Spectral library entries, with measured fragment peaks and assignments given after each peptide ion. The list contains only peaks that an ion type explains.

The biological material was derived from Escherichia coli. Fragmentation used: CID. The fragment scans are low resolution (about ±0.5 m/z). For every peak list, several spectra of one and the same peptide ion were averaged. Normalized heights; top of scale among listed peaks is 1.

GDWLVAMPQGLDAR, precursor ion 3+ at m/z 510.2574
mz = 246.30 height = 0.056 id = y2
mz = 359.20 height = 0.050 id = b3
mz = 361.20 height = 0.038 id = y3
mz = 378.80 height = 0.555 id = y7++
mz = 444.30 height = 0.981 id = y8++
mz = 472.20 height = 0.133 id = b4
mz = 474.30 height = 0.043 id = y4
mz = 479.80 height = 0.636 id = y9++
mz = 529.40 height = 0.384 id = y10++
mz = 531.30 height = 0.109 id = y5
mz = 571.20 height = 0.412 id = b5
mz = 572.30 height = 0.094 id = b5 iso1
mz = 584.90 height = 0.052 id = b11++
mz = 586.10 height = 0.191 id = y11++
mz = 642.50 height = 1.000 id = b12++ or b6
mz = 679.00 height = 0.086 id = y12++
mz = 756.30 height = 0.139 id = y7
mz = 773.40 height = 0.098 id = b7
Estimated confidence: high

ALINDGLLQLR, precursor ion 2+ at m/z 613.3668
mz = 288.20 height = 0.259 id = y2
mz = 298.30 height = 0.105 id = b3
mz = 416.30 height = 0.675 id = y3
mz = 417.40 height = 0.133 id = y3 iso1
mz = 521.40 height = 0.857 id = y9++
mz = 527.20 height = 0.213 id = b5
mz = 529.30 height = 0.915 id = y4
mz = 530.20 height = 0.207 id = y4 iso1
mz = 566.30 height = 0.131 id = b6-H2O
mz = 584.30 height = 0.061 id = b6
mz = 642.40 height = 0.142 id = y5
mz = 679.40 height = 0.263 id = b7-H2O
mz = 697.30 height = 0.218 id = b7
mz = 698.30 height = 0.070 id = b7 iso1
mz = 699.50 height = 0.692 id = y6
mz = 700.40 height = 0.159 id = y6 iso1
mz = 792.50 height = 0.163 id = b8-H2O
mz = 810.50 height = 0.191 id = b8
mz = 811.60 height = 0.096 id = b8 iso1
mz = 814.50 height = 0.444 id = y7
mz = 815.50 height = 0.114 id = y7 iso1
mz = 911.50 height = 0.070 id = y8-NH3
mz = 920.60 height = 0.061 id = b9-H2O
mz = 921.50 height = 0.092 id = b9-NH3
mz = 928.30 height = 1.000 id = y8
mz = 938.50 height = 0.222 id = b9
mz = 939.60 height = 0.064 id = b9 iso1
mz = 1024.60 height = 0.085 id = y9-NH3
mz = 1034.60 height = 0.062 id = b10-NH3
mz = 1041.60 height = 0.312 id = y9
mz = 1042.60 height = 0.107 id = y9 iso1
mz = 1051.50 height = 0.144 id = b10
Estimated confidence: high

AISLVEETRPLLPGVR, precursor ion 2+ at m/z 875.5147
mz = 411.20 height = 0.196 id = y4-NH3
mz = 428.20 height = 0.411 id = y4
mz = 505.00 height = 0.690 id = y9++
mz = 541.30 height = 0.099 id = y5
mz = 569.50 height = 0.387 id = y10++
mz = 751.40 height = 1.000 id = y7
mz = 752.40 height = 0.392 id = y7 iso1
mz = 783.70 height = 0.126 id = y14++
mz = 840.40 height = 0.143 id = y15++
mz = 866.50 height = 0.840 id = precursor-H2O++
mz = 991.50 height = 0.156 id = y9-NH3
mz = 999.50 height = 0.361 id = b9
mz = 1000.60 height = 0.177 id = b9 iso1
mz = 1008.50 height = 0.136 id = y9
mz = 1249.60 height = 0.228 id = y11-NH3
mz = 1250.50 height = 0.133 id = y11-NH3 iso1
mz = 1294.70 height = 0.240 id = a12
mz = 1547.80 height = 0.109 id = y14-H2O or a15
Estimated confidence: high

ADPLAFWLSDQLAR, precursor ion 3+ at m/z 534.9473
mz = 457.90 height = 0.021 id = b8++
mz = 485.80 height = 0.053 id = y8-H2O++
mz = 494.70 height = 1.000 id = y8++
mz = 568.20 height = 0.083 id = y9++
mz = 602.30 height = 0.023 id = y5
mz = 603.80 height = 0.030 id = y10++
mz = 615.20 height = 0.468 id = b6
mz = 616.30 height = 0.098 id = b6 iso1
mz = 679.50 height = 0.023 id = b12++
mz = 689.30 height = 0.109 id = y6
mz = 690.40 height = 0.025 id = y6 iso1
mz = 709.10 height = 0.176 id = y12++
Estimated confidence: high